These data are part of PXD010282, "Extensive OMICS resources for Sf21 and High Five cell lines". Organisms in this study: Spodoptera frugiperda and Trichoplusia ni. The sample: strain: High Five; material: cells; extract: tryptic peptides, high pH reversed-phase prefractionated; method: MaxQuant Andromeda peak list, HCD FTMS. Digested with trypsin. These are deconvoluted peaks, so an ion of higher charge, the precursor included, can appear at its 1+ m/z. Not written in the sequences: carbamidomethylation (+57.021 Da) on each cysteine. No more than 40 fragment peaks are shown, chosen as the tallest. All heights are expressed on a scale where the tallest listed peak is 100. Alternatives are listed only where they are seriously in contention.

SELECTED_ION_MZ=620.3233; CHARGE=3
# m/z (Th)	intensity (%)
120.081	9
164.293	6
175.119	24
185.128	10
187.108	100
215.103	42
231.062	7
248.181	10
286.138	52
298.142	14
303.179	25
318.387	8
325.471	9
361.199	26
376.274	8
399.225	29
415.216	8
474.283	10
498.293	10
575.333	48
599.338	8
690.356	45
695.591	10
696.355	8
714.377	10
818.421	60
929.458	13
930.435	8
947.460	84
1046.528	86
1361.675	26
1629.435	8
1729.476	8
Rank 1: DVALVDTVVEQDTLWR, 0.99
Mods: none
Elemental formula: C82H131N21O28
Calculated monoisotopic mass: 1857.9472 Da
Mass error: +0.4 ppm
Intensity explained: 82%
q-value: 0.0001
Observed mass: 1857.948 Da
Residues the ladder does not order: D1-V2, D6-V8
Ion assignments: 175.119: y1 | 185.128: int. AL | 187.108: a2 | 215.103: b2 | 286.138: b3 | 361.199: y2 | 399.225: b4 | 474.283: y3 | 498.293: b5 | 575.333: y4 | 690.356: y5 | 696.355: b7-H2O | 818.421: y6 | 929.458: y7-H2O | 930.435: y7-NH3 | 947.460: y7 | 1046.528: y8 | 1361.675: y11